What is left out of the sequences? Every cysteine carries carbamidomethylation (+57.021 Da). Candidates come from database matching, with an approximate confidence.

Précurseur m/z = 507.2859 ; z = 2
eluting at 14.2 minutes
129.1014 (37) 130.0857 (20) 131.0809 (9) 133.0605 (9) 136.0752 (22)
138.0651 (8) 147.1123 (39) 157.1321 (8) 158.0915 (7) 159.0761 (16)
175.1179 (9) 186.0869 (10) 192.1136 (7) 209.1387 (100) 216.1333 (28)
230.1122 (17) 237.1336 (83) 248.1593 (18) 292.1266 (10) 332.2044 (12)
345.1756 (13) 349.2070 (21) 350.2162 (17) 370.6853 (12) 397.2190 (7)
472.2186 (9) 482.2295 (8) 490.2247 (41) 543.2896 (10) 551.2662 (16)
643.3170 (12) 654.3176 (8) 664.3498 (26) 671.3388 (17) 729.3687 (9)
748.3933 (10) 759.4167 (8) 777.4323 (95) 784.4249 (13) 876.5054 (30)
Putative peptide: HVILSDTTK 99%
PTMs: none
Intensity explained: 62%
Backbone bonds with an ion: 7 of 8
Protein: ETS class transcription factor (ets-6, O01525)
Position in protein: 339-347
Protein's organism: Caenorhabditis elegans
Peak identities:
ion	m/z
y1-H2O	129.1014
y1-NH3	130.0857
y1	147.1123
a2	209.1387
b2	237.1336
y2	248.1593
b3-H2O	332.2044
y3	349.2070
b3	350.2162
y5	551.2662
y6	664.3498
b7-H2O	748.3933
y7-H2O	759.4167
y7	777.4323
y8	876.5054

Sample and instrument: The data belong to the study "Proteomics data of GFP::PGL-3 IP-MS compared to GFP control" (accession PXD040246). The sample was sourced from Caenorhabditis elegans. The sample: material: embryos; treatment: heat stress (26 °C); extract: GFP-Trap immunoprecipitation. The protein sample was treated with trypsin for digestion. Instrument: Orbitrap Exploris 480, HCD.